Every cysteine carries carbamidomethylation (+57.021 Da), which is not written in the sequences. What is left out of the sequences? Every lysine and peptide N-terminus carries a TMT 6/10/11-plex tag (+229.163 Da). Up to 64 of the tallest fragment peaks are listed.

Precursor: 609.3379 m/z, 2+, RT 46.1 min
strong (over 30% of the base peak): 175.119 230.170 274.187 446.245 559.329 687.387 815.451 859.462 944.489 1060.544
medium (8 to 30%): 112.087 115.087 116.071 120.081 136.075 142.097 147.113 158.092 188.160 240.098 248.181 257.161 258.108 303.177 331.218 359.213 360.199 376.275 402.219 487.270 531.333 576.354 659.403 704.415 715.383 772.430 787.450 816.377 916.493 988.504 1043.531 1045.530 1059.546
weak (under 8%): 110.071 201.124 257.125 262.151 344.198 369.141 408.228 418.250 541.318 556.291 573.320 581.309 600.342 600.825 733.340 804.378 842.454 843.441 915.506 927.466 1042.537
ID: ESLQQEVR
Reliability: very high
Alternatives: none
Chemical formula: C48[13C]4H89N14[15N]O18; Bonds covered: 7 of 7; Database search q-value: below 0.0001; Protein match: TBC1 domain family member 2B (TBC1D2B, Q9UPU7); Residues: 420-427; Taxon: Homo sapiens; Order taken from the database: none
Interpreted peaks: 175.119 y1, 274.187 y2, 772.430 y6, 859.462 y7, 359.213 b1, 446.245 b2, 559.329 b3, 687.387 b4, 815.451 b5, 944.489 b6, 158.092 y1-NH3, 257.161 y2-NH3, 541.318 b3-H2O, 927.466 b6-NH3, 331.218 a1, 418.250 a2, 531.333 a3, 787.450 a5, 916.493 a6, 600.825 precursor-NH3 2+, 201.124 int(SL), 240.098 int(QE-H2O), 257.125 int(QQ), 258.108 int(QE), 112.087 immonium R-NH3, 230.170 cleaved tag

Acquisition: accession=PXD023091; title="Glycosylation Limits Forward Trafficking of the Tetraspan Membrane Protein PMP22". Source organism: Homo sapiens. Experimental condition: strain: HEK293; material: cell lysate; treatment: anti-myc co-immunoprecipitation (PMP22 bait); extract: anti-myc immunoprecipitate; method: TMT 6-plex, MudPIT LC-MS/MS. Digestion was done with trypsin. Fragmentation mode: HCD.